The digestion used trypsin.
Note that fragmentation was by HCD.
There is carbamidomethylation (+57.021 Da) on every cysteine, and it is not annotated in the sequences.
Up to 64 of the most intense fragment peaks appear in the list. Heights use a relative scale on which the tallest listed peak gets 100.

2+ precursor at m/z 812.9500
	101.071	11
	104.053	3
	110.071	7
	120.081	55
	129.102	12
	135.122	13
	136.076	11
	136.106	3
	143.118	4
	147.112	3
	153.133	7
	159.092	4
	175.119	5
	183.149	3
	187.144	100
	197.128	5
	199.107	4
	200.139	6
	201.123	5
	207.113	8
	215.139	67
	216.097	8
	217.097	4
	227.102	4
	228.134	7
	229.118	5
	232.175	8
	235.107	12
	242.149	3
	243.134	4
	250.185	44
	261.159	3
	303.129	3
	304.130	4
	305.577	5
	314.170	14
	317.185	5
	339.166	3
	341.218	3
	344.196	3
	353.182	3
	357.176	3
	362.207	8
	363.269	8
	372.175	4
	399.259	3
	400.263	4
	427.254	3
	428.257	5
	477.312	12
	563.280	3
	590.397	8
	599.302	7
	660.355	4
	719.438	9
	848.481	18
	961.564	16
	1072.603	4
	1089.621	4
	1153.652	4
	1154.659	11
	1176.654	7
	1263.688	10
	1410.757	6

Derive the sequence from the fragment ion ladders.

Converting the precursor at m/z 812.9500 (2+) to neutral mass gives 1623.885 Da.

y series (read from the C-terminus; start 19.018, water plus a proton):
y1 153.133: +134.115 = K(+6.02)
y2 250.185: +97.052 = P
y3 363.269: +113.084 = L/I
y4 477.312: +114.043 = N
y5 590.397: +113.085 = L/I
y6 719.438: +129.041 = E
y7 848.481: +129.043 = E
y8 961.564: +113.083 = L/I
y9 1089.621: +128.057 = Q
y10 1176.654: +87.033 = S
y11 1263.688: +87.034 = S
y12 1410.757: +147.069 = F
Taking the last y ion from MH+ leaves 214.14 = a gap that could be L/I + T

From the N-terminus, the b series, with one proton (1.007) as its origin:
b2 215.139: +214.132 = a gap that could be L/I + T
b3 362.207: +147.068 = F

From these steps alone: [214.132 Da]FSSQLEELNLPK[Label:13C(6)]. Each L may be isoleucine.

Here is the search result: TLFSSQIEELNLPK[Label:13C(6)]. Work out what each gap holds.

214.132: TL, 214.132 by calculation
Peptide mass: 1623.882 Da (calculated).

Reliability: very high
Fragment matches: 187.144 is a2, 215.139 is b2, 120.081 is immonium F, 250.185 is y2, 848.481 is y7, 961.564 is y8, 135.122 is y1-H2O, 477.312 is y4, 235.107 is int(FS), 101.071 is immonium Q, 1263.688 is y11, 719.438 is y6, 362.207 is b3, 590.397 is y5, 207.113 is int(FS-CO), 216.097 is int(SQ), 232.175 is y2-H2O, 363.269 is y3, 153.133 is y1, 228.134 is int(LN), 1176.654 is y10, 200.139 is int(LN-CO), 1410.757 is y12, 197.128 is b2-H2O, 217.097 is int(FS-H2O), 1089.621 is y9, 243.134 is int(IE), 1072.603 is y9-NH3, 372.175 is int(IEE), 357.176 is int(ELN), 341.218 is int(LNL), 242.149 is int(QI), 261.159 is int(LF), 303.129 is int(SSQ), 344.196 is b3-H2O, 339.166 is int(ELN-H2O), 136.106 is y1-NH3